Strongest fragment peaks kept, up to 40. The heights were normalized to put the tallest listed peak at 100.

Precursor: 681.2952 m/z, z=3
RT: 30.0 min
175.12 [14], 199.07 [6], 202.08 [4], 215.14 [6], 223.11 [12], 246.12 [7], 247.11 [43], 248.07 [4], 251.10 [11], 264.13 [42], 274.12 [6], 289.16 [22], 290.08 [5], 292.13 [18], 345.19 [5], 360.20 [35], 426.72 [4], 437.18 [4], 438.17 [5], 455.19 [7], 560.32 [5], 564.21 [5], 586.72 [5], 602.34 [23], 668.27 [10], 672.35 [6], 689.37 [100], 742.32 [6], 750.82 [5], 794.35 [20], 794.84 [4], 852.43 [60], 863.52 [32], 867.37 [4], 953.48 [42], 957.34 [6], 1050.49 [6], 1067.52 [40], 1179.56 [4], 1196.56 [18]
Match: QYYSGSC[Carbamidomethyl]ENTYSK[GG]ANR (99%)
Modified residues: carbamidomethylation on C7 and a diglycine remnant of ubiquitin on K13; Molecular formula: C84H124N26O32S; Calculated mass: 2040.8596 Da; Precursor error: +2.1 ppm; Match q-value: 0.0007; Taxon: Mus musculus; Observed mass: 2040.864 Da; Termini: one end was not made by the enzyme
Annotation: 689.37 [y5], 852.43 [y6], 953.48 [y7], 264.13 [a2], 1067.52 [y8], 360.20 [y3], 602.34 [y4], 289.16 [y2], 1196.56 [y9], 292.13 [b2], 175.12 [y1], 223.11 [internal YS-CO], 251.10 [internal YS], 668.27 [b6-H2O], 455.19 [b3], 274.12 [b2-H2O], 742.32 [y12-NH3++], 957.34 [b8-H2O], 1050.49 [y8-NH3], 290.08 [internal C[Carbamidomethyl]E], 438.17 [b3-NH3], 750.82 [y12++], 345.19 [y5++], 437.18 [b3-H2O], 248.07 [internal SC[Carbamidomethyl]], 867.37 [y14-NH3++], 426.72 [y6++]

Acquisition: The sample is from Mus musculus. Recorded for this sample: material: macrophages; treatment: vehicle (PBS); extract: K-ε-GG ubiquitin remnant peptide enrichment. Peptides were generated by digestion with trypsin. Data were collected with HCD fragmentation on Q Exactive.